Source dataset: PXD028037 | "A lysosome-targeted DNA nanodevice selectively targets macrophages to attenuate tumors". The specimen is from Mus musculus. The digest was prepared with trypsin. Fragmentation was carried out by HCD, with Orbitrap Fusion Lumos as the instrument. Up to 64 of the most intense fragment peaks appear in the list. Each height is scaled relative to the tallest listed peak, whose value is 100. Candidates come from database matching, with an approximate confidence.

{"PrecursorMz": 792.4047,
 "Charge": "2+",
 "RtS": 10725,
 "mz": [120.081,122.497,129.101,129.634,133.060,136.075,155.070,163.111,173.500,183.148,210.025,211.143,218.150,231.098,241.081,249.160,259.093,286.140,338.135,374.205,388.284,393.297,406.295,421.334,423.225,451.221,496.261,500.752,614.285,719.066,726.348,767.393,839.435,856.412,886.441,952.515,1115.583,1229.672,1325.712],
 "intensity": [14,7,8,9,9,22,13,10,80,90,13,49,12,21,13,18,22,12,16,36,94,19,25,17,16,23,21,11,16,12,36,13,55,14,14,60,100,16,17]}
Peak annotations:
218.15: y2 +AK
496.26: y4 +FM
726.35: y6 +TE
839.44: y7 +I
952.52: y8 +I
1115.58: y9 +Y
1325.71: y11 +PI
259.09: b2 +EE
129.10: y1-H2O
241.08: b2-H2O
338.14: b3-H2O
451.22: b4-H2O
614.29: b5-H2O
231.10: a2
183.15: int(PI-CO)
211.14: int(PI)
374.21: int(PIY)
120.08: immonium F
136.08: immonium Y
Putative peptide: EEPIYIITEFMAK (confidence 0.99)
Mods: none
Molecular formula: C74H114N14O22S
Precursor error: -0.3 ppm
Explained intensity: 60%
Cleavages seen: 7 of 12
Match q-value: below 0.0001
Protein: Tyrosine-protein kinase Lyn (Lyn, P25911)
Residues: 312-324
Organism: Mus musculus